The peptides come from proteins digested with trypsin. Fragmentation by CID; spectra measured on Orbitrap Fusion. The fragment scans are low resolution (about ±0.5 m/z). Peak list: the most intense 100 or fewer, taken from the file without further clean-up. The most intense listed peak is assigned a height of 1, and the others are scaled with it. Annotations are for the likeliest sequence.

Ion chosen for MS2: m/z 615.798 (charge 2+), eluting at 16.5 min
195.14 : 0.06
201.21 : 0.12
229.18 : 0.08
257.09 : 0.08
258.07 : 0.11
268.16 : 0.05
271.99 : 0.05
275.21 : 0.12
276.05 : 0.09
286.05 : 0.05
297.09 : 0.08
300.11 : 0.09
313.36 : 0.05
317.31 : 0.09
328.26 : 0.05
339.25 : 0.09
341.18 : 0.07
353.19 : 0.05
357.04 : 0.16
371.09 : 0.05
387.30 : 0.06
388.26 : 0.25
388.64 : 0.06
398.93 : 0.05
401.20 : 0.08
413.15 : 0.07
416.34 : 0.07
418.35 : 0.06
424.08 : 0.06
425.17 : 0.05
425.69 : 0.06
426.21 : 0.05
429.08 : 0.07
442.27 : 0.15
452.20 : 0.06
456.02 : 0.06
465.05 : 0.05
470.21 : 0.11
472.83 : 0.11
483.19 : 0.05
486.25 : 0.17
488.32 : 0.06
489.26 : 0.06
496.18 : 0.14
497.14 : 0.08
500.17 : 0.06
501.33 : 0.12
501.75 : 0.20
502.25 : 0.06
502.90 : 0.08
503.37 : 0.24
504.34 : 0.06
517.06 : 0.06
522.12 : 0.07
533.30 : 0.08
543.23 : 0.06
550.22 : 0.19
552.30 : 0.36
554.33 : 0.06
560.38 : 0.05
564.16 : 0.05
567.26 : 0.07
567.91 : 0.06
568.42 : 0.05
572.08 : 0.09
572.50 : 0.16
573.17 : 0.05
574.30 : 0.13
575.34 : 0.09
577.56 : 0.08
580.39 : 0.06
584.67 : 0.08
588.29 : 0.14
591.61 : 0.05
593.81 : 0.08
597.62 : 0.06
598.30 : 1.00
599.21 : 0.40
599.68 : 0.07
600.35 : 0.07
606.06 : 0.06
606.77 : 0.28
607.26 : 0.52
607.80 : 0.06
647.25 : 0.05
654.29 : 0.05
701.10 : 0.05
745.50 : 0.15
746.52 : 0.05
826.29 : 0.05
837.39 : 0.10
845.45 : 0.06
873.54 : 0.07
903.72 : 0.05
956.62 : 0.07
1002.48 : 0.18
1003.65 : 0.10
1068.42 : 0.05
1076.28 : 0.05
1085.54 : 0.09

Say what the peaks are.
y2 275.21, y3 388.26, y4 503.37, y6 745.50, y7 873.54, y8 1002.48, y8^2+ 501.75, b2 229.18, b4 486.25, b7-17 826.29, a2 201.21, precursor-18^2+ 607.26, y4 iso1 504.34, y6 iso1 746.52, y8 iso1 1003.65

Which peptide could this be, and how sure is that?
1. VEEQNQDLQK | very strong, 99%